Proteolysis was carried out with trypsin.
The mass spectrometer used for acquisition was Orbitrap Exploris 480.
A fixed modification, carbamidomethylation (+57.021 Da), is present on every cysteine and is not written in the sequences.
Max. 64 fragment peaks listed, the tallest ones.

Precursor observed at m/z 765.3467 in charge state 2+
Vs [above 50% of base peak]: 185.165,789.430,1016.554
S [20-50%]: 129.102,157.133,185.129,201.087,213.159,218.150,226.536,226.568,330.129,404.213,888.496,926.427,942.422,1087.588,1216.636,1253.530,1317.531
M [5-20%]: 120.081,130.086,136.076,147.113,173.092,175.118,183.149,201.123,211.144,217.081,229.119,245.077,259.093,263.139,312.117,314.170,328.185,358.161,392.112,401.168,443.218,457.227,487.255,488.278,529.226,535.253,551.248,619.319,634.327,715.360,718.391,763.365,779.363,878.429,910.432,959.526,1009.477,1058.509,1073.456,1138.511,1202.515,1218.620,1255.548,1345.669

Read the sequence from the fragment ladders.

At charge 2+, a precursor m/z of 765.3467 gives a neutral mass of 1528.679 Da.

In the y series, reading runs from the C-terminus and begins at water plus a proton (19.018):
y1 147.113: +128.095 = K
y2 218.150: +71.037 = A
y? 404.213: +186.063 = maybe W, or A + D, or E + G; order not shown
y? 535.253: +131.040 = M
y? 634.327: +99.074 = V
y? 763.365: +129.038 = E
y? 926.427: +163.062 = Y
y? 1073.456: +147.029 = M(+15.99)
y? 1202.515: +129.059 = E
y? 1317.531: +115.016 = D
Taking the last y ion from MH+ leaves 212.16 = maybe L/I + V; order not shown

b series read N-terminus first; origin at a proton (1.007):
b2 213.159: +212.152 = maybe L/I + V; order not shown
b3 328.185: +115.026 = D
b4 457.227: +129.042 = E

These steps get as far as {212.152}DEM(+15.99)YEVM{186.063}AK, leaving the gaps open.

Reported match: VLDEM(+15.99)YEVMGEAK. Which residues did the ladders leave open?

The gap of 212.152 is VL, calculated 212.152.
The gap of 186.063 is GE, calculated 186.064.
Whole peptide: calculated 1528.679 Da, measured 1528.679.

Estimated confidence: 98%
Fragment ions: 129.102 -> y1-H2O; 130.086 -> y1-NH3; 136.076 -> immonium Y; 147.113 -> y1; 185.165 -> a2; 201.123 -> y2-NH3; 213.159 -> b2; 218.150 -> y2; 328.185 -> b3; 358.161 -> int. LDE; 392.112 -> int. DEM(+15.99); 404.213 -> y4; 457.227 -> b4; 535.253 -> y5; 634.327 -> y6; 763.365 -> y7; 926.427 -> y8; 1073.456 -> y9; 1138.511 -> y10-CH4SO; 1202.515 -> y10; 1253.530 -> y11-CH4SO; 1317.531 -> y11
Probable co-eluting peptide: IAEEAGAVAVMALER/2 at m/z 765.40, with 175.118 -> y1; 185.129 -> b2; 314.170 -> b3; 619.319 -> y5; 718.391 -> y6; 789.430 -> y7; 888.496 -> y8; 959.526 -> y9; 1016.554 -> y10; 1087.588 -> y11; 1216.636 -> y12; 1345.669 -> y13